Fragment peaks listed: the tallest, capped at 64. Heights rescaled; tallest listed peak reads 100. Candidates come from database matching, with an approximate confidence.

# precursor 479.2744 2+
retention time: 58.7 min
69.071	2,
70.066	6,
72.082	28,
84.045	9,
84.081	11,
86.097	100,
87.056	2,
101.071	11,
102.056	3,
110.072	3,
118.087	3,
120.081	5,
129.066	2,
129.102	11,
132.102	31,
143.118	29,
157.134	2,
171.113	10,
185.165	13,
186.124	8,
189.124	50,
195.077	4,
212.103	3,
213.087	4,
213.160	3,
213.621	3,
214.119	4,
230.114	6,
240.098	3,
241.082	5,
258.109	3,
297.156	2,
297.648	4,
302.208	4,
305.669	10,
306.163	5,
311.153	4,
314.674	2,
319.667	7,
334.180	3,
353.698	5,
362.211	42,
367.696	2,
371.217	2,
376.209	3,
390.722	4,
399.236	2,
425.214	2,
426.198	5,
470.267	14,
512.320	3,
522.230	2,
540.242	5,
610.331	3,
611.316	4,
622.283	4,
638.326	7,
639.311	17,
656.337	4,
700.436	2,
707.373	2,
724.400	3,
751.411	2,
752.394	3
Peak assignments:
132.10	y1 +L
189.12	y2 +G
302.21	y3 +I
700.44	y7
258.11	b2 +QE
656.34	b6
171.11	y2-H2O
240.10	b2-H2O
241.08	b2-NH3
425.21	b4-H2O
426.20	b4-NH3
540.24	b5-NH3
638.33	b6-H2O
639.31	b6-NH3
319.67	b6-H2O^2
751.41	b7-H2O
752.39	b7-NH3
376.21	b7-H2O^2
101.07	a1
230.11	a2
470.27	p-H2O^2
185.17	internal VI-CO
186.12	internal GK
213.16	internal VI
214.12	internal NV
399.24	internal GKNV
72.08	immonium V
84.05	immonium E-H2O
84.08	immonium K-NH3
86.10	immonium L/I
87.06	immonium N
102.06	immonium E
Rank 1: QEGKNVIGL (prob. 99%)
Mods: none
Formula: C41H72N12O14
Calculated monoisotopic mass: 956.5291 Da
Precursor mass error: +5.4 ppm
Share of listed intensity explained: 67%
Bond coverage: 4 of 8
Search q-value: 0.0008
From protein: Transgelin-2 (TAGLN2, P37802)
Protein positions: 168-176
Species: Homo sapiens
Stretches of unproven order: Q1-E2, G3-V6

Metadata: The sample under study is from Homo sapiens. HLA-I complexes immunoprecipitated with cross-linked W6/32 antibody from 10^8 cells, C18 desalting, iRT spike-in; Easy-nLC 1200 with 450 mm C18 column, 120 min gradient, Q Exactive HF-X, DDA Top20 and DIA. The sample: strain: HAP1; material: cultured cells; extract: HLA class I immunopeptides (W6/32 immunoprecipitation). Prep note: protease digestion skipped. Method used for fragmentation: HCD.